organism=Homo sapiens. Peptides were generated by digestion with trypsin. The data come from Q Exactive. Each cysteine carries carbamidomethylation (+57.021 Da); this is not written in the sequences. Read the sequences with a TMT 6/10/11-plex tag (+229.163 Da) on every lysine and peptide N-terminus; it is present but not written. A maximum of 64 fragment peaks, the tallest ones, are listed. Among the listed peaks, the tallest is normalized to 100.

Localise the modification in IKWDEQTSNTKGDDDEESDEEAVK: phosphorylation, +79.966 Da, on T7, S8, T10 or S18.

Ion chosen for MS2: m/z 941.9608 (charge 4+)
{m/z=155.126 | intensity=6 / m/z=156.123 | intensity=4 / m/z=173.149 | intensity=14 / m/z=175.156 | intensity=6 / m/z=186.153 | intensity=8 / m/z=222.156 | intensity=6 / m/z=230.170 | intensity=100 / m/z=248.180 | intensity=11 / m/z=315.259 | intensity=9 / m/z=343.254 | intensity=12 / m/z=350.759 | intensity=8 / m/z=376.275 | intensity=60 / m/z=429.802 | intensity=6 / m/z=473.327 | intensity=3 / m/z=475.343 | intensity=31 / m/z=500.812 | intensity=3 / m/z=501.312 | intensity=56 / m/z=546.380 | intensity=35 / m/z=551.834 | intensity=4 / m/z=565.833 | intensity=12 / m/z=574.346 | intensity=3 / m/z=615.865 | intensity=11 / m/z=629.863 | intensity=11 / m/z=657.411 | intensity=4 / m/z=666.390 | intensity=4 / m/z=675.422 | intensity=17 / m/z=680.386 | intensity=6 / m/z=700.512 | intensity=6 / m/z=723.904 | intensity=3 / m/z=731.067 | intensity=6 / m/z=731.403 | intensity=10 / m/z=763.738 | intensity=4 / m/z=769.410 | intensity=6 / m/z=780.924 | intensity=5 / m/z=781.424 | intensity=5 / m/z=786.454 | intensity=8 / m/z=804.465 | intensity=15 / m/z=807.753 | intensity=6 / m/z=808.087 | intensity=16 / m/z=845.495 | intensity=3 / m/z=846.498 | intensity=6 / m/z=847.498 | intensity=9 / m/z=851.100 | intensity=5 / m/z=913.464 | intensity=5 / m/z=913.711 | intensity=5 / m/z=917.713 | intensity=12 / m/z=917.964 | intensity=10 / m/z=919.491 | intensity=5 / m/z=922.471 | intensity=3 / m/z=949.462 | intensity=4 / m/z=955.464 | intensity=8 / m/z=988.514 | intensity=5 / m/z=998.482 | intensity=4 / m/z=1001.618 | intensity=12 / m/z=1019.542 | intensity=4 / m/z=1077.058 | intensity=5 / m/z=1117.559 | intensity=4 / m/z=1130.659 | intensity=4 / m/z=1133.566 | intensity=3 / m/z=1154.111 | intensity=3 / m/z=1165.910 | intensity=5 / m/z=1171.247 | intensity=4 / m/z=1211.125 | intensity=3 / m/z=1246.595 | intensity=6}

The modification resides on S18; written in full, IKWDEQTSNTKGDDDEES(ph)DEEAVK. The fragment evidence, b13 3+ at 731.067, b14 3+ at 769.410 and b15 3+ at 807.753, agrees with S18 but not with T10. For b13 3+ at 731.067, b14 3+ at 769.410 and b15 3+ at 807.753, S18 gives a match and placement on S8 gives none. What is seen for b7 2+ at 680.386, b14 3+ at 769.410 and b15 3+ at 807.753 fits S18 and does not fit T7.

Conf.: near certain
Ion assignments:
ion	m/z
y1	376.275
y2	475.343
y3	546.380
y4	675.422
y5	804.465
y6	919.491
b1	343.254
b2	700.512
b2 2+	350.759
b4	1001.618
b4 2+	501.312
b5	1130.659
b5 2+	565.833
b6 2+	629.863
b7 2+	680.386
b8 2+	723.904
b9 2+	780.924
b13 3+	731.067
b14 3+	769.410
b15 2+	1211.125
b15 3+	807.753
y4-H2O	657.411
y5-H2O	786.454
y7-H3PO4	988.514
y8-H3PO4	1117.559
y9-H3PO4	1246.595
a1	315.259
intact tag	230.170
b13 3+ iso1	731.403
b9 2+ iso1	781.424
b15 3+ iso1	808.087